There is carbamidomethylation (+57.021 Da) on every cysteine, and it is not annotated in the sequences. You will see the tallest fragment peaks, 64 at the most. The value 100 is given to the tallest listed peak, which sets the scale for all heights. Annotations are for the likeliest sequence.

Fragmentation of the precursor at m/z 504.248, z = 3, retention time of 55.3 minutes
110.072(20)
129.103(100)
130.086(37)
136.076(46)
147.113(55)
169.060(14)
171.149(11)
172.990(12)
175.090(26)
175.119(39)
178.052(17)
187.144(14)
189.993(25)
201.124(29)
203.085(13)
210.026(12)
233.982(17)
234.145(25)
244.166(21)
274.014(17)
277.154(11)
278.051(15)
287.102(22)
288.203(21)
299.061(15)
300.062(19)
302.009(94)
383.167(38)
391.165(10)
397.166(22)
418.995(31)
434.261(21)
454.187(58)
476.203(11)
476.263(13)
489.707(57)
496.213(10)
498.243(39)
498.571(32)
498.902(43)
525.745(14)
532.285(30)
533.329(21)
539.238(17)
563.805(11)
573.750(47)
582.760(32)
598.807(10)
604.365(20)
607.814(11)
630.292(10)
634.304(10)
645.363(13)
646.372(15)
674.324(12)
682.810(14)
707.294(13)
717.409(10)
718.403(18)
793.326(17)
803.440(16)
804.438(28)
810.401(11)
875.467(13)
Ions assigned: 110.072: imm(H), 129.103: y1-H2O, 130.086: y1-NH3, 147.113: y1, 169.060: b2, 234.145: y2, 397.166: b7++, 434.261: y4, 454.187: b8++, 489.707: b9++, 498.243: precursor-H2O+++, 498.571: precursor-NH3+++, 498.902: precursor-NH3+++ isotope, 533.329: y5, 539.238: b10++, 563.805: y10++, 573.750: b11-H2O++, 582.760: b11++, 598.807: y11-NH3++, 604.365: y6, 630.292: b12-H2O++, 682.810: b13++, 718.403: y7, 793.326: b7
Top hit: [Gln->pyro-Glu]-QGESDRHNAVSLSK - firm
Modified residues: cyclisation to pyroglutamate on the N-terminus; Chemical formula: C61H99N21O24; Intensity explained: 48%; Backbone bonds with an ion: 9 of 13; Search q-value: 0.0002; Source protein: Nucleolar GTP-binding protein 1 (NOG1, Q02892); Position in protein: 619-632; Species: Saccharomyces cerevisiae; Observed mass: 1509.722 Da; Residues the ladder does not order: Q1-G2, E3-S4, D5-H7

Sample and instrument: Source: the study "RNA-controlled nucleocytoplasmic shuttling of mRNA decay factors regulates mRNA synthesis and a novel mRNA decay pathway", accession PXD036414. This sample is of Saccharomyces cerevisiae origin. FLAG-tagged Xrn1 interactome affinity purified from yeast, separated by SDS-PAGE, in-gel trypsin digestion, LC-MS/MS on Q Exactive. Sample conditions: treatment: anti-FLAG pull-down (bait Xrn1-FLAG); extract: SDS-PAGE in-gel tryptic digest. Enzyme used for proteolysis: trypsin. Acquired on Q Exactive with HCD.